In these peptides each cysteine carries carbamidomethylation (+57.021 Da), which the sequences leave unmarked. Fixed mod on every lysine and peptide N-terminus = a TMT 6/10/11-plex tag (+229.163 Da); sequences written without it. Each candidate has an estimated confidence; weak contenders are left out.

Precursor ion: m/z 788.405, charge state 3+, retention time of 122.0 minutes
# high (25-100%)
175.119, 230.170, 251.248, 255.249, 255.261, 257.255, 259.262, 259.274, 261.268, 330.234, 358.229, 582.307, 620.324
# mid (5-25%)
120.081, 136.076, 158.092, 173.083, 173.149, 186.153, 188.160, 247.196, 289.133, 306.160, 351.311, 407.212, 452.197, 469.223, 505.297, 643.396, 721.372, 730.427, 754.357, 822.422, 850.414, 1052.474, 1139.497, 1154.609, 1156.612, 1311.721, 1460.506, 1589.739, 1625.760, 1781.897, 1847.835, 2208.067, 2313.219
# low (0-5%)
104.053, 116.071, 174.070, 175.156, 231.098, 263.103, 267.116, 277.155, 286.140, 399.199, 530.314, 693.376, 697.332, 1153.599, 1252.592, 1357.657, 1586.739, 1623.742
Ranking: {"QFDTESDSLKGDLYMR": "very strong"}
Modified residues: only the fixed ones
Molecular formula: C97[13C]8H165N23[15N]2O34S
Calculated monoisotopic mass: 2362.1881 Da
Backbone bonds with an ion: 14 of 15
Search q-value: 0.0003
Stretches of unproven order: S6-D7
Explained peaks:
104.053 imm(M)
120.081 imm(F)
136.076 imm(Y)
158.092 y1-NH3+
175.119 y1+
230.170 whole tag
286.140 int(GDL)
289.133 y2-NH3+
306.160 y2+
330.234 a1+
358.229 b1+
452.197 y3-NH3+
469.223 y3+
505.297 b2+
530.314 int(KGD)
582.307 y4+
620.324 b3+
643.396 int(LKGD)
693.376 a4+
697.332 y5+
721.372 b4+
754.357 y6+
822.422 a5+
850.414 b5+
1052.474 b7+
1139.497 b8+
1252.592 b9+
1311.721 y9+
1781.897 b12+

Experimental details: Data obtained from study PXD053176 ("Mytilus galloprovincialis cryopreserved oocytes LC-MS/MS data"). The analysed material came from Mytilus galloprovincialis. Experimental condition: material: oocytes; multiplexed conditions: seawater control, DMSO 1.5 M, ethylene glycol 1.5 M, each cryoprotectant with flash freezing or monitored slow freezing; fraction: 4. The digestion used trypsin. MS instrument: LTQ Orbitrap Elite.